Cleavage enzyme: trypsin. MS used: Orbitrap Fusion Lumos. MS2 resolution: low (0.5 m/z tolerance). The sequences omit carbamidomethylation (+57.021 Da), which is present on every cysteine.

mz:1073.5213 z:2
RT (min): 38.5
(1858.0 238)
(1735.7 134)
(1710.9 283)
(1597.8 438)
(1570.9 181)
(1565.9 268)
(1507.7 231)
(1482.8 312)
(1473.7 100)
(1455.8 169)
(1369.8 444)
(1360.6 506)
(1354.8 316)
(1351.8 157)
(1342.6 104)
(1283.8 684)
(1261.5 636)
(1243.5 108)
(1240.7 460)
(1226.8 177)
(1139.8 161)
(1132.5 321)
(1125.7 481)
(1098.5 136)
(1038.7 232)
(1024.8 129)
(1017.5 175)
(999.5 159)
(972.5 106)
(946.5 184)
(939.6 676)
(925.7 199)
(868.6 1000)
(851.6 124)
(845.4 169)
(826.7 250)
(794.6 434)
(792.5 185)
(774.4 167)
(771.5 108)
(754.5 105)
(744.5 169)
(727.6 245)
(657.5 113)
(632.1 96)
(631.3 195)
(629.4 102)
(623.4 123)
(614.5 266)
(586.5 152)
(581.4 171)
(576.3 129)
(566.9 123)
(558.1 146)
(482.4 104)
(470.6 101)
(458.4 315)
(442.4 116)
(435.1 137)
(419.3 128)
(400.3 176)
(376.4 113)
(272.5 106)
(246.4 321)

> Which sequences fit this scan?
[Gln->pyro-Glu]-QGDYEDTAGSDVVVITAGIPR
Certainty: very strong

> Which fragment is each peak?
1283.8 y13 | 1354.8 y14 | 614.5 y6 | 826.7 y8 | 727.6 y7 | 1858.0 b19-NH3 | 925.7 y9 | 792.5 b7 | 1570.9 y16 | 1226.8 y12 | 1455.8 y15 | 845.4 b8-H2O | 774.4 b7-H2O | 1139.8 y11 | 576.3 b5 | 1024.8 y10 | 419.3 a4 | 442.4 y4